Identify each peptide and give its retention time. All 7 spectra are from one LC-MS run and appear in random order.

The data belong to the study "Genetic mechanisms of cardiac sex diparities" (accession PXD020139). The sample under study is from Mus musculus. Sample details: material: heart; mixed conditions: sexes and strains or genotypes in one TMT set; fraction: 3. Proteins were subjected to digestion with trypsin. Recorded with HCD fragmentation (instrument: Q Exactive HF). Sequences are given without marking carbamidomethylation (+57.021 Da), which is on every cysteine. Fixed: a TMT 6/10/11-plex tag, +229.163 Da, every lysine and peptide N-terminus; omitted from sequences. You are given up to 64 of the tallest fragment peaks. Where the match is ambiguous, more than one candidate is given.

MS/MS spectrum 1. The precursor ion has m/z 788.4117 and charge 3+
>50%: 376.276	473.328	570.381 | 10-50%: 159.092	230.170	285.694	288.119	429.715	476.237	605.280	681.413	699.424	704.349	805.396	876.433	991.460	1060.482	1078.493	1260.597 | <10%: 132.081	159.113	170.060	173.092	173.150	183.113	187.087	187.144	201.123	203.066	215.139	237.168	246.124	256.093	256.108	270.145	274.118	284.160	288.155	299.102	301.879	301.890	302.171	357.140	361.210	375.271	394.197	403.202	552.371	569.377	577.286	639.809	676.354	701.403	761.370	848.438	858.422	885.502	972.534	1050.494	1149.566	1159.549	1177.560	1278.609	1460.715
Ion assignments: y1 at 376.276, y2 at 473.328, y2 2+ at 237.168, y3 at 570.381, y3 2+ at 285.694, y4 at 699.424, y5 at 885.502, y6 at 972.534, b1 at 361.210, b2 at 476.237, b3 at 605.280, b4 at 704.349, b5 at 805.396, b6 at 876.433, b7 at 991.460, b8 at 1078.493, b9 at 1177.560, b10 at 1278.609, y3-H2O at 552.371, y4-H2O at 681.413, b6-H2O at 858.422, b8-H2O at 1060.482, b9-H2O at 1159.549, b10-H2O at 1260.597, b12-H2O at 1460.715, a3 at 577.286, a4 at 676.354, a6 at 848.438, a8 at 1050.494, a9 at 1149.566, internal-TA at 173.092, internal-VT-H2O at 183.113, internal-TL-CO at 187.144, internal-VT at 201.123, internal-DS at 203.066, internal-TL at 215.139, internal-SW-CO at 246.124, internal-SW-H2O at 256.108, internal-SVT-H2O at 270.145, internal-SW at 274.118, internal-TLS-H2O at 284.160, internal-TAD at 288.119, internal-SVT at 288.155, internal-TLS at 302.171, imm(W) at 159.092, whole tag at 230.170
Proposed peptide: MDEVTADSVTLSWEPPK 0.99
Eluted at 120.6 min

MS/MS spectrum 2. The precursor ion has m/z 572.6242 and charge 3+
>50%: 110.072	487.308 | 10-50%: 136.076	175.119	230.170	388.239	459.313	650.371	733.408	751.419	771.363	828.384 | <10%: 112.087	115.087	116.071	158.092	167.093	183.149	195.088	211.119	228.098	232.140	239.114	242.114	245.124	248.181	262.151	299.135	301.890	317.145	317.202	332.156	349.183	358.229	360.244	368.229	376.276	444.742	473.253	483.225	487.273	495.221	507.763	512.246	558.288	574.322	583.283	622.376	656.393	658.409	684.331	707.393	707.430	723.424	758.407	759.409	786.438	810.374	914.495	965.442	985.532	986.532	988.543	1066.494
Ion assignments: y1 at 175.119, y2 at 262.151, y3 at 349.183, y4 at 512.246, y5 at 583.283, y6 at 684.331, y7 at 771.363, y8 at 828.384, y9 at 965.442, y9 2+ at 483.225, y10 at 1066.494, b1 at 317.202, b2 at 388.239, b3 at 487.308, b4 at 650.371, b5 at 751.419, b6 2+ at 444.742, b7 2+ at 473.253, y1-NH3 at 158.092, y2-NH3 at 245.124, y3-NH3 at 332.156, y4-NH3 at 495.221, y8-H2O at 810.374, b5-H2O at 733.408, b8-H2O 2+ at 507.763, b9-H2O 2+ at 558.288, a2 at 360.244, a3 at 459.313, a4 at 622.376, a5 at 723.424, internal-HG-CO at 167.093, internal-HG at 195.088, internal-TH-CO at 211.119, internal-TH at 239.114, internal-GSTA at 317.145, imm(H) at 110.072, imm(R-NH3) at 112.087, imm(Y) at 136.076, whole tag at 230.170
Proposed peptide: SAVYTHGSTAYSSR 0.99
Eluted at 38.2 min

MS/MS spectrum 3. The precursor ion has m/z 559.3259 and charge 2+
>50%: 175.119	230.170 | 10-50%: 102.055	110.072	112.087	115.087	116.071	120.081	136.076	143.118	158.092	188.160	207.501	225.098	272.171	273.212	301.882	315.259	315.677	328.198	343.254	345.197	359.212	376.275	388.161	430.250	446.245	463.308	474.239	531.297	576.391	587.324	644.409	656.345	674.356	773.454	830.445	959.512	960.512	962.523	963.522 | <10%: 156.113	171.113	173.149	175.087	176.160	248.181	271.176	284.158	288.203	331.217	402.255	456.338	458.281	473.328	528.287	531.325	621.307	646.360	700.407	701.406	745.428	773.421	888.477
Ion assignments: y1 at 175.119, y2 at 288.203, y5 at 531.325, y6 at 644.409, y7 at 773.454, b1 at 345.197, b2 at 474.239, b3 at 587.324, b4 at 674.356, b5 at 773.421, b6 at 830.445, y1-NH3 at 158.092, y2-NH3 at 271.176, y3-NH3 at 328.198, b4-H2O at 656.345, a2 at 446.245, a4 at 646.360, a5 at 745.428, imm(E) at 102.055, imm(R-NH3) at 112.087, whole tag at 230.170
Proposed peptide: DELSVGLR 0.99
Eluted at 78.6 min

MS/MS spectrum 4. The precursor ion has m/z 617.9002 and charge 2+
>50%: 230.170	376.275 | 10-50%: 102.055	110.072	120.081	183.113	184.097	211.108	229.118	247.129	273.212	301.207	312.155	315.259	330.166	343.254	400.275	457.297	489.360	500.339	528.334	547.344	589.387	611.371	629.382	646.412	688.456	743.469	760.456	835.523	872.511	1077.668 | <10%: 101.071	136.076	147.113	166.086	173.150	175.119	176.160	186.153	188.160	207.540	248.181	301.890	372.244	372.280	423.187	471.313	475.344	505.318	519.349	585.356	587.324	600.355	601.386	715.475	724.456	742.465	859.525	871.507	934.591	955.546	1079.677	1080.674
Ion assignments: y1 at 376.275, y2 at 475.344, y3 at 589.387, y4 at 688.456, y5 at 835.523, y6 at 934.591, b1 at 301.207, b2 at 400.275, b3 at 547.344, b4 at 646.412, b5 at 760.456, b6 at 859.525, a1 at 273.212, a2 at 372.280, a3 at 519.349, imm(F) at 120.081, whole tag at 230.170
Proposed peptide: AVFVNVK 0.99
Eluted at 94.0 min

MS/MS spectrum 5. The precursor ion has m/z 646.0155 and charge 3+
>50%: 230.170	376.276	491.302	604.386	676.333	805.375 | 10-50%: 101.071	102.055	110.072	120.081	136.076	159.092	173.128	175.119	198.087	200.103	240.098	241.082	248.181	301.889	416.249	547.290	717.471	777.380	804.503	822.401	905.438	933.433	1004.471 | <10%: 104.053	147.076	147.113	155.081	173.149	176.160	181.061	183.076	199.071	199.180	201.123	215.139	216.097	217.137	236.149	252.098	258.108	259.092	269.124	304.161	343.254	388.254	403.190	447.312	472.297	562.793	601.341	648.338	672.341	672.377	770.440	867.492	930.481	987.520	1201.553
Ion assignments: y1 at 376.276, y2 at 491.302, y3 at 604.386, y4 at 717.471, y5 at 804.503, b1 at 416.249, b2 at 547.290, b3 at 676.333, b4 at 805.375, b5 at 933.433, b6 at 1004.471, b8-H2O at 1201.553, a1 at 388.254, a3 at 648.338, a4 at 777.380, a5 at 905.438, internal-SL-CO at 173.128, internal-QS-H2O at 198.087, internal-QA at 200.103, internal-SL at 201.123, internal-QS at 216.097, internal-EQ-H2O at 240.098, internal-EE-H2O at 241.082, internal-EQ at 258.108, internal-EE at 259.092, imm(Q) at 101.071, imm(E) at 102.055, imm(M) at 104.053, imm(W) at 159.092, whole tag at 230.170
Proposed peptide: WMEEQAQSLIDK 0.99
Eluted at 116.3 min

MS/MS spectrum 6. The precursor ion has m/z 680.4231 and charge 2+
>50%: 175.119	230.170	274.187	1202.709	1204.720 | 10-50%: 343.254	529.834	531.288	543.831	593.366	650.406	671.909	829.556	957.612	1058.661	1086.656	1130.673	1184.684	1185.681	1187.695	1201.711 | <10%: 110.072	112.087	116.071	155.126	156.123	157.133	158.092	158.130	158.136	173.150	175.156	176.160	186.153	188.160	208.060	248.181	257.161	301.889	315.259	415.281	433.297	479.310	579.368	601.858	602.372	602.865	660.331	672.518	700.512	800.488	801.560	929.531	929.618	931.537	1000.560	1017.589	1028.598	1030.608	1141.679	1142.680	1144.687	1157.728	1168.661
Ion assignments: y1 at 175.119, y2 at 274.187, y4 at 531.288, y5 at 660.331, y6 at 1017.589, b1 at 343.254, b2 at 700.512, b3 at 829.556, b4 at 957.612, b4 2+ at 479.310, b5 at 1086.656, b5 2+ at 543.831, b6 2+ at 593.366, y1-NH3 at 158.092, y2-NH3 at 257.161, y6-NH3 at 1000.560, a1 at 315.259, a2 at 672.518, a3 at 801.560, a4 at 929.618, a5 at 1058.661, precursor-NH3 2+ at 671.909, imm(R-NH3) at 112.087, whole tag at 230.170
Proposed peptide: LKEQEVR 0.99
Eluted at 43.8 min

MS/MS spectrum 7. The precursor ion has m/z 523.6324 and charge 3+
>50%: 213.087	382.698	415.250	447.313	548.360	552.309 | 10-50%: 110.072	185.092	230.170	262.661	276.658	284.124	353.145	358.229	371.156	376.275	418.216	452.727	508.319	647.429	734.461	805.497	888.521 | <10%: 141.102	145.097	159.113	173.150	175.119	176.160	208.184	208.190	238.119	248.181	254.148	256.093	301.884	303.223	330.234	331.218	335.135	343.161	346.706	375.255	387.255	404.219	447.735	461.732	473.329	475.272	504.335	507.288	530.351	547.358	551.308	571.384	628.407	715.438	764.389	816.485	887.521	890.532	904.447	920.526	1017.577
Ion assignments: y1 at 376.275, y2 at 447.313, y3 at 548.360, y4 at 647.429, y5 at 734.461, y6 at 805.497, y7 at 920.526, y8 at 1017.577, b1 at 358.229, b2 at 415.250, b3 at 552.309, b3 2+ at 276.658, b5 at 764.389, b5 2+ at 382.698, b6 2+ at 418.216, b7 2+ at 461.732, y3-H2O at 530.351, b7-H2O at 904.447, b7-H2O 2+ at 452.727, a1 at 330.234, a2 at 387.255, internal-PD-CO at 185.092, internal-PD at 213.087, internal-PDA at 284.124, internal-PDAS at 371.156, imm(H) at 110.072, whole tag at 230.170
Proposed peptide: QGHPDASVTAK 0.99
Eluted at 38.5 min